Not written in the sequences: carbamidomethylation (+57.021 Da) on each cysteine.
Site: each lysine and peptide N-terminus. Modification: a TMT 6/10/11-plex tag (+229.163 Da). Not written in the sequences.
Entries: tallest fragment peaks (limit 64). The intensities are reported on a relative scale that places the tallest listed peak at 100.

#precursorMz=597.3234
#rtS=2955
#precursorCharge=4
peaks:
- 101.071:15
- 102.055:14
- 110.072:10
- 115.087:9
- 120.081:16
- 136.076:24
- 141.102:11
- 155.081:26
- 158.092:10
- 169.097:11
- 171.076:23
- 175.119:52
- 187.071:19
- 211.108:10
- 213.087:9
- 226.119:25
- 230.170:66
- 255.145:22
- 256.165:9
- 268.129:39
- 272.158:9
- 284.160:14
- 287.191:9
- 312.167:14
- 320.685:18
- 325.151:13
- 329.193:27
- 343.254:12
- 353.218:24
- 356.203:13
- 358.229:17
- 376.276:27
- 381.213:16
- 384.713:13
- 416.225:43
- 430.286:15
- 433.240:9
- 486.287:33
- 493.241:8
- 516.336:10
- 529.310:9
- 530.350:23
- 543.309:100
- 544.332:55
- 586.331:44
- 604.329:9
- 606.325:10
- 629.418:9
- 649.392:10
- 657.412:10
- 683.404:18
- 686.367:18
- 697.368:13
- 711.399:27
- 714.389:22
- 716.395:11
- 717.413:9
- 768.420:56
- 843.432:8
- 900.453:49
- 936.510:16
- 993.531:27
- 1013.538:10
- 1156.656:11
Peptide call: GAQGPAGPAGPP[+15.9949]GLIGEQGISGPR 65%; something else 35%
Fragment annotation: b4 543.31, tag ion 230.17, b7 768.42, y1 175.12, y9 900.45, y6 586.33, y4 416.23, internal GPP[+15.9949] 268.13, b3 486.29, b6 711.40, b10 993.53, y3 329.19, internal GP 155.08, internal GPA 226.12, internal P[+15.9949]G 171.08, y7 714.39, y2-17 255.15, internal GE 187.07, a6 683.40, b2 358.23, internal PP[+15.9949]GL 381.21, b9 936.51, imm. Q 101.07, imm. E 102.06, y3-17 312.17, internal P[+15.9949]GL 284.16, internal GPP[+15.9949]G 325.15, internal PA 169.10, internal PA-28 141.10, y10 1013.54, y1-17 158.09, internal PP[+15.9949] 211.11, b1 287.19, y5 529.31, internal PAGPP[+15.9949]G 493.24, y8 843.43

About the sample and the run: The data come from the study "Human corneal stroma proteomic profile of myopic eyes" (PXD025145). Material from Homo sapiens was analysed. Recorded for this sample: run type: fraction series; material: corneal stroma tissue (surgical lenticule); clinical group: myopia; tmt channels: low myopia (3 pools) and high myopia (3 pools); fraction: fraction 8. The proteins underwent trypsin digestion. Setup: Q Exactive, HCD.